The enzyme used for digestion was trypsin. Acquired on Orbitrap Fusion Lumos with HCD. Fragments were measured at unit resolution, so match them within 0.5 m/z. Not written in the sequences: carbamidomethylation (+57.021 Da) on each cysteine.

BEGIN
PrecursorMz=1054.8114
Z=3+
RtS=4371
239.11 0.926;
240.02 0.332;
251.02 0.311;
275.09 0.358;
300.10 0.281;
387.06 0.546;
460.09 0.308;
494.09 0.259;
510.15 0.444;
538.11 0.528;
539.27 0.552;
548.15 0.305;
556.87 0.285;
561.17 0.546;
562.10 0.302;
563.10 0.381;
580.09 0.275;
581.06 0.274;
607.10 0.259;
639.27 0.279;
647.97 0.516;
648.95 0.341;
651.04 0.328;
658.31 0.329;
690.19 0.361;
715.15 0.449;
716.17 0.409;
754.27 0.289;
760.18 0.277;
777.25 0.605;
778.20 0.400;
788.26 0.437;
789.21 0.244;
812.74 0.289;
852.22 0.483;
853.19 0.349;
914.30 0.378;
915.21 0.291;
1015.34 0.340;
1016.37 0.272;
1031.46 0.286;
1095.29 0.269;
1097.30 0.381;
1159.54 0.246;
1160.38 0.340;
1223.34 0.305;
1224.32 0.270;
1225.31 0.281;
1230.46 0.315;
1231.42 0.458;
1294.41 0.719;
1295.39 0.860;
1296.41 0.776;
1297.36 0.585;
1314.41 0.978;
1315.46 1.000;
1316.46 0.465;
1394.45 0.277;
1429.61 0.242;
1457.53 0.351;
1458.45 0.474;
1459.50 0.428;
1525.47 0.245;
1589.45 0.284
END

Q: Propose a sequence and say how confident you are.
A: [Gln->pyro-Glu]-QQM[Oxidation]TNLHAGDQAYMFLPSDTHSETGQGAK - 0.99

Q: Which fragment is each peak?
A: 275.09 -> y(3) +GAK | 460.09 -> y(5) +GQ | 561.17 -> y(6) +T | 690.19 -> y(7) +E | 777.25 -> y(8) +S | 914.30 -> y(9) +H | 1015.34 -> y(10) +T | 1314.41 -> y(13) +PSD | 788.26 -> y(15)²⁺ +FL | 387.06 -> b(3) +[Gln->pyro-Glu]-QQM[Oxidation] | 715.15 -> b(6) +TNL | 852.22 -> b(7) +H | 1095.29 -> b(10) +AGD | 548.15 -> b(10)²⁺ | 1223.34 -> b(11) +Q | 1294.41 -> b(12) +A | 1457.53 -> b(13) +Y | 760.18 -> y(8)-NH3 | 1016.37 -> y(10) M+1 | 1224.32 -> b(11) M+1 | 1315.46 -> y(13) M+1

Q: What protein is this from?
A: Uncharacterized protein ORF127 (ORF127, F1D1F0, Vibrio phage), residues 292 to 320.

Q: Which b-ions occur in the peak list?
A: b3, b6, b7, b10, b11, b12 and b13.